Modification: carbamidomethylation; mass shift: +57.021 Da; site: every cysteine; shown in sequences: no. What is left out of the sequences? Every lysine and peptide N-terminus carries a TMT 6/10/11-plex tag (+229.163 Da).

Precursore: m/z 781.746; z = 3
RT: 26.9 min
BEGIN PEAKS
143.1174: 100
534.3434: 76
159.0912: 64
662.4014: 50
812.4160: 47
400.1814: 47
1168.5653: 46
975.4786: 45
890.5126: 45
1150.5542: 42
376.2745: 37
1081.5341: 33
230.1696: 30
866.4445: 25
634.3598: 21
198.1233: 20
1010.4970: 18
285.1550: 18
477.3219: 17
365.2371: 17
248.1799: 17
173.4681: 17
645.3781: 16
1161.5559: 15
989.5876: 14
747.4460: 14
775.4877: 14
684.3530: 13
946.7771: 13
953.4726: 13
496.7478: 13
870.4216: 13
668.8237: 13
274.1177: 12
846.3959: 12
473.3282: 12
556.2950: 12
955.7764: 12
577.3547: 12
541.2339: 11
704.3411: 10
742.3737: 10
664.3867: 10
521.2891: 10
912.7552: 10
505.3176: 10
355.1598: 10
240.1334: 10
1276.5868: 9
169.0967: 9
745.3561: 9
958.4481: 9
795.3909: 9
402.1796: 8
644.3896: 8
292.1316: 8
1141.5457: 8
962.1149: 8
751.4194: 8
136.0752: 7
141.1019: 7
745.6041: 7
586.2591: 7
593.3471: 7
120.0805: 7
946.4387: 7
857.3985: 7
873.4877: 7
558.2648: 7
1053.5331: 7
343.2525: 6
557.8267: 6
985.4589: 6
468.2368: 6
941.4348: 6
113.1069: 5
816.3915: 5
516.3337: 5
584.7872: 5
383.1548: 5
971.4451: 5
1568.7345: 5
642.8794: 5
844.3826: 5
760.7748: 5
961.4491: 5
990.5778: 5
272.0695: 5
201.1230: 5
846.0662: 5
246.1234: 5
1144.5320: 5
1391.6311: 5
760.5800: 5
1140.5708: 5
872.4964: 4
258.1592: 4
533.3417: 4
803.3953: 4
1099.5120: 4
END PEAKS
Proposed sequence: LYASSDSGASWVDIQGTK 99%
Theoretical neutral mass: 2342.2160 Da
Bonds covered: 16 of 17
From protein: CBM1 domain-containing protein (CTHT_0040730, G0SA22)
Position in protein: 686-703
Protein's organism: Chaetomium thermophilum
Observed mass: 2342.216 Da
Stretches of unproven order: Y2-A3
Assigned peaks: 136.0752 [imm(Y)], 159.0912 [imm(W)], 230.1696 [intact tag], 343.2525 [b(1)+], 376.2745 [y(1)+], 402.1796 [GASW internal], 477.3219 [y(2)+], 516.3337 [y(3)-H2O+], 534.3434 [y(3)+], 577.3547 [b(3)+], 644.3896 [y(4)-H2O+], 645.3781 [y(4)-NH3+], 662.4014 [y(4)+], 664.3867 [b(4)+], 751.4194 [b(5)+], 775.4877 [y(5)+], 866.4445 [b(6)+], 872.4964 [y(6)-H2O+], 873.4877 [y(6)-NH3+], 890.5126 [y(6)+], 953.4726 [b(7)+], 989.5876 [y(7)+], 1010.4970 [b(8)+], 1053.5331 [a(9)+], 1081.5341 [b(9)+], 1140.5708 [a(10)+], 1150.5542 [b(10)-H2O+], 1168.5653 [b(10)+], 1568.7345 [b(13)+]

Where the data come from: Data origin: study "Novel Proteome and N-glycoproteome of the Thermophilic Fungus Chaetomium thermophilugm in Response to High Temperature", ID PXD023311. Organism of origin: Thermochaetoides thermophila. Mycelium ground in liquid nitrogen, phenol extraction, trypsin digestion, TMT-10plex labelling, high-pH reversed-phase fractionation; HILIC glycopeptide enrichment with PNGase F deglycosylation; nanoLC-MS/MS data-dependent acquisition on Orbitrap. Sample details: strain: CGMCC 3.17990; material: mycelium; medium: CCM medium; time: 3 days growth; temperature: 30, 50 and 55 °C mixed in one TMT set; fraction: 5. Digestion of the proteins employed trypsin. Fragment spectra were generated by HCD and measured on Q Exactive Plus.